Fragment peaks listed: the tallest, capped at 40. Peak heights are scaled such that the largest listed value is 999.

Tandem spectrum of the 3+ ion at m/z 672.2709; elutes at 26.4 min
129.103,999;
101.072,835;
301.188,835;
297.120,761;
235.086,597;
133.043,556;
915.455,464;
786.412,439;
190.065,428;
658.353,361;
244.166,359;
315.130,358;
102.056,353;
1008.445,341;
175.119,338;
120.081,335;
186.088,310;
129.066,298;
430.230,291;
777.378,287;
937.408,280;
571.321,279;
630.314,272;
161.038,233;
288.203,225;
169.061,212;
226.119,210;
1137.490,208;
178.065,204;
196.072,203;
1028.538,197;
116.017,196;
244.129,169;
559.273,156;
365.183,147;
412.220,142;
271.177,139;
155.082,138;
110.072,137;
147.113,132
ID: (+57.02)-C(+57.02)C(+57.02)GAEDKEAC(+57.02)FAEEGPK
Reliability: weak
Other candidates: C(+57.02)C(+57.02)GAEDK(+57.02)EAC(+57.02)FAEEGPK (very weak); C(+57.02)C(+57.02)GAE(+57.02)DKEAC(+57.02)FAEEGPK (very weak); C(+57.02)C(+57.02)GAED(+57.02)KEAC(+57.02)FAEEGPK (very weak)
The fragments leave the site open.
Precursor neutral mass: 2013.791 Da
Peak annotations (first sequence): 102.056 = imm. E | 120.081 = imm. F | 129.103 = y_1-H2O | 133.043 = imm. C(cam) | 147.113 = y_1 | 190.065 = a_1 | 244.166 = y_2 | 301.188 = y_3 | 412.220 = y_4-H2O | 430.230 = y_4 | 559.273 = y_5 | 630.314 = y_6 | 777.378 = y_7 | 937.408 = y_8 | 1008.445 = y_9 | 1137.490 = y_10

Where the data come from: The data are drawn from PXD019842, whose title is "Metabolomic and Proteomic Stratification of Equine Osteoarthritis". This sample is of Equus caballus origin. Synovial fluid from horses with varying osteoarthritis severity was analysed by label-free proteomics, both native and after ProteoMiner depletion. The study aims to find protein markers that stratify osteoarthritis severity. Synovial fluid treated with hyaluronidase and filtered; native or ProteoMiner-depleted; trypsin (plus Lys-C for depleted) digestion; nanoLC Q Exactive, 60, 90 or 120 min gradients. Conditions of this sample: material: synovial fluid; extract: native (no depletion). Peptides were generated by digestion with trypsin. Instrument: Q Exactive.